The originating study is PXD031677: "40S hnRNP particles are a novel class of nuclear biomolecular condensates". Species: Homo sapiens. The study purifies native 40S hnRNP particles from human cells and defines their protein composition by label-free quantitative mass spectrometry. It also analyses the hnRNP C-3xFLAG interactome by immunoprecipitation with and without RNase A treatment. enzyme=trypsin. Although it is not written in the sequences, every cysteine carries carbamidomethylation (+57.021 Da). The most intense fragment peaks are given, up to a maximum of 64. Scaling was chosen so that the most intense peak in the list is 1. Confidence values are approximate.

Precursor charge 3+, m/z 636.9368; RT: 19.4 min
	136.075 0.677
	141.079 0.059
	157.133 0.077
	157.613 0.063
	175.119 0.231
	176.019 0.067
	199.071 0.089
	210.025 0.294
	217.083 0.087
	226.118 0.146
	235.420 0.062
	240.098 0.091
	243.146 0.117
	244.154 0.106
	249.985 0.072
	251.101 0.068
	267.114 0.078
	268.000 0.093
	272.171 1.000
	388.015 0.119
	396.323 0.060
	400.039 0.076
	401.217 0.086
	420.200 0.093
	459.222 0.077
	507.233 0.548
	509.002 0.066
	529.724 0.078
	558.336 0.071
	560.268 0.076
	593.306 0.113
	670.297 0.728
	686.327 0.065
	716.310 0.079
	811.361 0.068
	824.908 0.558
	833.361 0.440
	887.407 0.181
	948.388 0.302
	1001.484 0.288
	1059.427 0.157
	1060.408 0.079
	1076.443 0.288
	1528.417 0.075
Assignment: NKASESSEQDYYSNMR
Reliability: firm, 99%
Lower-ranked matches: nothing close
Modifications: none | Chemical formula: C77H117N23O32S | Matched intensity: 50% | Precursor neutral mass: 1907.789 Da
Fragment annotation: y1 +R (175.119); y3 +NM (420.200); y4 +S (507.233); y5 +Y (670.297); y7 +DY (948.388); b2 +NK (243.146); b4 +AS (401.217); b8 (833.361); b10 +QD (1076.443); b2-NH3 (226.118); b10-NH3 (1059.427); b10-H2O++ (529.724); int(SE-H2O) (199.071); int(SE) (217.083); int(YS) (251.101); imm Y (136.075)